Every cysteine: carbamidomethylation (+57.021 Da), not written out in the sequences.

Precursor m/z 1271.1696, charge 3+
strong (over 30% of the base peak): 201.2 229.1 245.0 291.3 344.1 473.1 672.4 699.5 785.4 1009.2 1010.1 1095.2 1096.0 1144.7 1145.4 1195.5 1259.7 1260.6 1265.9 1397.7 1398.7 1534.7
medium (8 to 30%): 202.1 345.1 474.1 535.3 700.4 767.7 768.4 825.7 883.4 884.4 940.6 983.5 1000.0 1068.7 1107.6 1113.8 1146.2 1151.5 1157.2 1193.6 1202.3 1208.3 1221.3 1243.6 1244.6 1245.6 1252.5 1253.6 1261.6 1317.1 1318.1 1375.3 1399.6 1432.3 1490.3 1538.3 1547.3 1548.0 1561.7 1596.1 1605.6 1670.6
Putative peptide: DLDEMDDDDDDDDVGDHDDDHPGMEVVLHEDK(+8)K(+8) [confident, 99%]
Modified residues: a heavy SILAC label on K32 and a heavy SILAC label on K33 | Elemental formula: C139[13C]12H223N37[15N]4O70S2 | Error: -0.2 ppm | Cleavages seen: 21 of 32 | Protein: 116 kDa U5 small nuclear ribonucleoprotein component (EFTUD2, Q15029) | Residues: 32-64 | Taxon: Homo sapiens | Precursor neutral mass: 3810.487 Da
Labelled peaks: 201.2 (a2) | 473.1 (b4) | 1009.2 (y17^2+) | 1398.7 (y12 isotope) | 1397.7 (y12) | 344.1 (b3) | 1095.2 (y19^2+) | 229.1 (b2) | 1144.7 (y20^2+) | 672.4 (y5) | 291.3 (y2) | 699.5 (y12^2+) | 785.4 (y6) | 1259.7 (y22^2+) | 1534.7 (y13) | 1195.5 (y31^3+) | 1202.3 (y21^2+) | 1113.8 (y29^3+) | 884.4 (y7) | 1208.3 (b21^2+) | 1000.0 (y17-H2O^2+) | 535.3 (y4) | 1561.7 (b28-H2O^2+) | 983.5 (y8) | 1432.3 (y25^2+) | 940.6 (y16^2+) | 1243.6 (y10) | 1317.1 (y23^2+) | 474.1 (b4 isotope) | 1670.6 (y29^2+) | 1547.3 (y27^2+)

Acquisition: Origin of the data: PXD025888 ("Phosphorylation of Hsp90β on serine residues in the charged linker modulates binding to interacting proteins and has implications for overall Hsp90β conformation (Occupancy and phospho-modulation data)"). This one is from Homo sapiens. The peptides were measured on Orbitrap Fusion. MS2 resolution: low (0.5 m/z tolerance).